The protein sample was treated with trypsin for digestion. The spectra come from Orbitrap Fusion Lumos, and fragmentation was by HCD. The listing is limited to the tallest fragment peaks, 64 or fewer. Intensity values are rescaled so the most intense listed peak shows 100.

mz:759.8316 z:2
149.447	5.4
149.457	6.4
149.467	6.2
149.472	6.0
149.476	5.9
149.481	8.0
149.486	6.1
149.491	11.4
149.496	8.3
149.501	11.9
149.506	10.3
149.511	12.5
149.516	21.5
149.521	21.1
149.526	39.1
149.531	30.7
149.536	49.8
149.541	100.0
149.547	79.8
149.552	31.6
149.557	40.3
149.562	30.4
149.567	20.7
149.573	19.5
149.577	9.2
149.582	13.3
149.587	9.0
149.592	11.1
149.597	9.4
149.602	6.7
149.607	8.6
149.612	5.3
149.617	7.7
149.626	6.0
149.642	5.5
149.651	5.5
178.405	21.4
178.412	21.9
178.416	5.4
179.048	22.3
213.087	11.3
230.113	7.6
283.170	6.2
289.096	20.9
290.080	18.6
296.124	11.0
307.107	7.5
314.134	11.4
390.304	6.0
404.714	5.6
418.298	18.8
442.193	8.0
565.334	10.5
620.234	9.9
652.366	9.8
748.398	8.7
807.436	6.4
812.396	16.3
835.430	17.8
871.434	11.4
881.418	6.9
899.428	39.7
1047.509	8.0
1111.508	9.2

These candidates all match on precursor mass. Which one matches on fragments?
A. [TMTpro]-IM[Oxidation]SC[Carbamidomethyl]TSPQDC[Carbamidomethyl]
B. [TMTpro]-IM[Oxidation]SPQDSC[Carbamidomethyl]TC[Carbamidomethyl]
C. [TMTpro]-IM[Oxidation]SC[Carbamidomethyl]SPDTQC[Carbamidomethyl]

C - [TMTpro]-IM[Oxidation]SC[Carbamidomethyl]SPDTQC[Carbamidomethyl].

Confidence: 99%
Labelled peaks: 899.428 = b5; 179.048 = y1; 289.096 = y2-H2O; 418.298 = b1; 290.080 = y2-NH3; 835.430 = b5-CH4SO; 812.396 = b4; 871.434 = a5; 565.334 = b2; 620.234 = y5; 652.366 = b3; 1111.508 = b7; 748.398 = b4-CH4SO; 1047.509 = b7-CH4SO; 307.107 = y2; 881.418 = b5-H2O; 390.304 = a1